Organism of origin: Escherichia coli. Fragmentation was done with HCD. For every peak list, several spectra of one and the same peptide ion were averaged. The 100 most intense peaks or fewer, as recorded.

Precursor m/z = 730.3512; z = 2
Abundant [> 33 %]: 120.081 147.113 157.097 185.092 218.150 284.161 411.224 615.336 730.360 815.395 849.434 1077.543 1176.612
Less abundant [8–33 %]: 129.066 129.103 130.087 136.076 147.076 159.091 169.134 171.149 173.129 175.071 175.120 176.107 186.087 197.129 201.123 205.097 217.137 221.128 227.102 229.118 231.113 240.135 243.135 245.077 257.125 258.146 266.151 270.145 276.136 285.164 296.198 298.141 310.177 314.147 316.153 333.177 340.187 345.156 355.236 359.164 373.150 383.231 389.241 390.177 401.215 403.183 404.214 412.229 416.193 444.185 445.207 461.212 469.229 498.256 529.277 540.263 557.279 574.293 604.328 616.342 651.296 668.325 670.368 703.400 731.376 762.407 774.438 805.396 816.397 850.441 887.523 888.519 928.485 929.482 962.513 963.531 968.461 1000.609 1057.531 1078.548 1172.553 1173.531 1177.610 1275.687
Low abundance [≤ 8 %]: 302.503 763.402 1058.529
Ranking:
  SSLDELFQETYK - 0.99
Calculated mass: 1458.6878 Da
Matched intensity: 25%
Protein: Bacterial non-heme ferritin (ftnA, P0A998)
Protein positions: 81-92
Fragment assignments: y1 at 147.113; y2 at 310.177; y3 at 411.224; y4 at 540.263; y5 at 668.325; y6 at 815.395; y7 at 928.485; y8 at 1057.531; y9 at 1172.553; b2 at 175.071; b4 at 403.183; y1-H2O at 129.103; y1-NH3 at 130.087; y5-NH3 at 651.296; b3-H2O at 270.145; a2 at 147.076; prec++ at 730.360; int(SLD-H2O) at 298.141; int(SLD) at 316.153; F immonium at 120.081; Y immonium at 136.076; y3 isotope at 412.229; y6 isotope at 816.397; y7 isotope at 929.482; y8 isotope at 1058.529